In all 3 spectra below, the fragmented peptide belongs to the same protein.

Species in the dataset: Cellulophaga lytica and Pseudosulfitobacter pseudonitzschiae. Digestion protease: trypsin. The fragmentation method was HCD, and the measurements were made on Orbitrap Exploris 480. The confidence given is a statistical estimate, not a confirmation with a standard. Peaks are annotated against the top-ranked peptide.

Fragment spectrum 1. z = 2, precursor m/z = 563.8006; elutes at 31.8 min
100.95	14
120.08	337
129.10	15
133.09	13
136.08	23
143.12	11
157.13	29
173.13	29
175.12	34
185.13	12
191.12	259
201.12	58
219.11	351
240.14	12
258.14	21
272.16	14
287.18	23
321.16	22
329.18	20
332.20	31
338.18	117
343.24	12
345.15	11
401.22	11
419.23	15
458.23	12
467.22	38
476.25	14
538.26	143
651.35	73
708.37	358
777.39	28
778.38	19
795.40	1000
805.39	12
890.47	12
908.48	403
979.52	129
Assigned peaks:
  175.12 y1
  338.18 y2
  467.22 y3
  538.26 y4
  651.35 y5
  708.37 y6
  795.40 y7
  908.48 y8
  979.52 y9
  219.11 b2
  332.20 b3
  419.23 b4
  476.25 b5
  321.16 y2-NH3
  777.39 y7-H2O
  778.38 y7-NH3
  890.47 y8-H2O
  401.22 b4-H2O
  191.12 a2
  157.13 internal AI-CO
  173.13 internal IS-CO
  185.13 internal AI
  201.12 internal IS
  240.14 internal ISG-H2O
  258.14 internal ISG
  272.16 internal AIS
  329.18 internal AISG
  120.08 imm. F
  136.08 imm. Y
Best match: FAISGLAEYR, probability 99%

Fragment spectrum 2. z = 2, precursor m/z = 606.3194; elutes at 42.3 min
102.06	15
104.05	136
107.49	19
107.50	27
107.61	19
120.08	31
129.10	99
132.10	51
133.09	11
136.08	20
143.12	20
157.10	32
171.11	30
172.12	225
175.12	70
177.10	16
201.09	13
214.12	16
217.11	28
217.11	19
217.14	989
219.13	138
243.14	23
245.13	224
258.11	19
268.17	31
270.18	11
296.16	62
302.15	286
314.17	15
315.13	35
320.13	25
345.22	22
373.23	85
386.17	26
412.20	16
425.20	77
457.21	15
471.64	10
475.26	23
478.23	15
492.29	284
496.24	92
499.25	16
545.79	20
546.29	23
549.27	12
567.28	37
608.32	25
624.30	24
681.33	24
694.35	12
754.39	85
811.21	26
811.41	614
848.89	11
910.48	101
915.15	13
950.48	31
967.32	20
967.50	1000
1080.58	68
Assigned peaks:
  175.12 y1
  345.22 y3
  492.29 y4
  754.39 y6
  811.41 y7
  910.48 y8
  967.50 y9
  1080.58 y10
  245.13 b2
  302.15 b3
  217.14 a2
  129.10 internal GV-CO
  143.12 internal IG-CO
  157.10 internal GV
  171.11 internal IG
  214.12 internal GVG
  270.18 internal IGV
  104.05 imm. M
  120.08 imm. F
Best match: MIGVGFDFGLR, probability 99%

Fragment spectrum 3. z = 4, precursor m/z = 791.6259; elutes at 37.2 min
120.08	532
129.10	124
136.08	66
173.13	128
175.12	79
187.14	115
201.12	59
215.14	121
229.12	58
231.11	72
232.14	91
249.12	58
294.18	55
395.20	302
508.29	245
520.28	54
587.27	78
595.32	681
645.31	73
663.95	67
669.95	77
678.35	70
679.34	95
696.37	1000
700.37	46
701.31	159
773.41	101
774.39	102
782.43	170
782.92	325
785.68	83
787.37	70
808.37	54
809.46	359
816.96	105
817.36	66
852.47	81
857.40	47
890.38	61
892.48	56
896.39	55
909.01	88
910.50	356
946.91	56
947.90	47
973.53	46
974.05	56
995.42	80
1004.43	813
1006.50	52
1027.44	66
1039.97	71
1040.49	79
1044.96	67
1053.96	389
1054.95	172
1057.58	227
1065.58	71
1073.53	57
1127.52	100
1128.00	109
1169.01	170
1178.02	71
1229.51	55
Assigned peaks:
  175.12 y1
  232.14 y2
  395.20 y3
  508.29 y4
  595.32 y5
  696.37 y6
  809.46 y7
  910.50 y8
  1057.58 y9
  229.12 b2
  587.27 b5
  701.31 b6
  1027.44 b9
  1229.51 b11
  817.36 b14²⁺
  896.39 b16²⁺
  946.91 b17²⁺
  1004.43 b18²⁺
  669.95 b18³⁺
  1053.96 b19²⁺
  1178.02 b21²⁺
  785.68 b21³⁺
  678.35 y6-H2O
  679.34 y6-NH3
  892.48 y8-H2O
  520.28 y9-H2O²⁺
  995.42 b18-H2O²⁺
  1044.96 b19-H2O²⁺
  1169.01 b21-H2O²⁺
  201.12 a2
  787.37 p-NH3⁴⁺
  187.14 internal TL-CO
  215.14 internal TL
  231.11 internal FT-H2O
  249.12 internal FT
  120.08 imm. F
  136.08 imm. Y
Best match: LDDKDNPNDSDKFEGTTDVFTLTSLYGR, probability 99%

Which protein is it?
DUF3078 domain-containing protein (Celly_1520, F0R9L2, Cellulophaga lytica).

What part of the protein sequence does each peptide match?
LDDKDNPNDSDKFEGTTDVFTLTSLYGR (117-144), FAISGLAEYR (150-159), MIGVGFDFGLR (258-268).

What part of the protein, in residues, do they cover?
In residues: 49 of 308, or 16%.